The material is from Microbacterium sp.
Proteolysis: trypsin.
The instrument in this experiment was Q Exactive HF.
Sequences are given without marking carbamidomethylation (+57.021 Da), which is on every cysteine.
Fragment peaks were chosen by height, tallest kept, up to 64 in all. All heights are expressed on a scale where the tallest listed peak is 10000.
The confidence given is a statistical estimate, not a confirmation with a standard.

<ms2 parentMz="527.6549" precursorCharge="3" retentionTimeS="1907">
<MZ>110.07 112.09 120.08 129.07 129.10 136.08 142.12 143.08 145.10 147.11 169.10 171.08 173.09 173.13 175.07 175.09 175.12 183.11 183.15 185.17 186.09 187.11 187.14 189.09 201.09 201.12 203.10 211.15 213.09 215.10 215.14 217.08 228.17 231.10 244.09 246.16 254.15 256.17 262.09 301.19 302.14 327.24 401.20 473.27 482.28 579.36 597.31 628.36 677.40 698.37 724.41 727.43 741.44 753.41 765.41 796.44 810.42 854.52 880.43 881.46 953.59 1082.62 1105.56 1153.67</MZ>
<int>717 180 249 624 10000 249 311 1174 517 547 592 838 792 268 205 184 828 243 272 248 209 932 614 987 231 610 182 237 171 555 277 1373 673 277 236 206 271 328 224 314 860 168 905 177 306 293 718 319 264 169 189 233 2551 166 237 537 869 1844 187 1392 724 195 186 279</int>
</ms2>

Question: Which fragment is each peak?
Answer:
147.11  y1
301.19  y3
741.44  y7
854.52  y8
953.59  y9
1082.62  y10
1153.67  y11
677.40  y13^2
228.17  b2
327.24  b3
628.36  b6
727.43  b7
129.10  y1-18
724.41  y7-17
211.15  b2-17
302.14  int(TAE)
401.20  int(VTAE)
112.09  imm. R-17

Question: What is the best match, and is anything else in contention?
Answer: {"VKVTAEVIGNLRGPK": "99%"}